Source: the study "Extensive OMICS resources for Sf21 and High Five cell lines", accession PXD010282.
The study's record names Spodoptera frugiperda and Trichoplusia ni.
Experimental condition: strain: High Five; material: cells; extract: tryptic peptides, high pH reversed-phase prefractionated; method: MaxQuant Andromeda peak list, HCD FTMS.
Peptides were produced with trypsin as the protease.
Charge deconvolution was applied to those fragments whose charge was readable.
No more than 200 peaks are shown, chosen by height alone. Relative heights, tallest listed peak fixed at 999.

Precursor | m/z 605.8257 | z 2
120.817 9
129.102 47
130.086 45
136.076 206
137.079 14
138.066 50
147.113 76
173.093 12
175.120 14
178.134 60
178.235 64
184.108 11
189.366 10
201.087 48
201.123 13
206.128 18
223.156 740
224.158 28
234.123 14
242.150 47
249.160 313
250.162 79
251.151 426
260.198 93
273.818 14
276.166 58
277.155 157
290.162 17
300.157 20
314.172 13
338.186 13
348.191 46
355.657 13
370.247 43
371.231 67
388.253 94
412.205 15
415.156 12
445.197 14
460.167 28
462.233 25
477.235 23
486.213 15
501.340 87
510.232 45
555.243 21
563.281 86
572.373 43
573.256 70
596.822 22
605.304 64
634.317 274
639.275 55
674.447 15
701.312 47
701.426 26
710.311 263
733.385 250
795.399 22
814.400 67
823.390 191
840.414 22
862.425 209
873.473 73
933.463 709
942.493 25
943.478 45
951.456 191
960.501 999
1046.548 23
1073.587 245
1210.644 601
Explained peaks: 147.113 [y1+ +K]; 260.198 [y2+ +L]; 388.253 [y3+ +Q]; 501.340 [y4+ +L]; 572.373 [y5+ +A]; 701.426 [y6+ +E]; 873.473 [y8+ +GD]; 960.501 [y9+ +S]; 1073.587 [y10+ +I]; 251.151 [b2+ +HI]; 338.186 [b3+ +S]; 510.232 [b5+ +GD]; 639.275 [b6+ +E]; 710.311 [b7+ +A]; 355.657 [b7++]; 823.390 [b8+ +L]; 412.205 [b8++]; 951.456 [b9+ +Q]; 129.102 [y1-H2O+]; 130.086 [y1-NH3+]; 370.247 [y3-H2O+]; 371.231 [y3-NH3+]; 942.493 [y9-H2O+]; 943.478 [y9-NH3+]; 223.156 [a2+]; 795.399 [a8+]; 596.822 [precursor-H2O++]; 1210.644 [precursor+]; 173.093 [EA-CO internal]; 201.087 [EA internal]; 201.123 [IS internal]; 242.150 [LQ internal]; 314.172 [EAL internal]; 224.158 [a2+ isotope]
Hits:
1. HISGDEALQLK, probability 99%
Modified residues: none | Mass error: +1.2 ppm | Share of listed intensity explained: 60% | Bonds covered: 9 of 10 | Measured neutral mass: 1209.637 Da | Residues the ladder does not order: G4-D5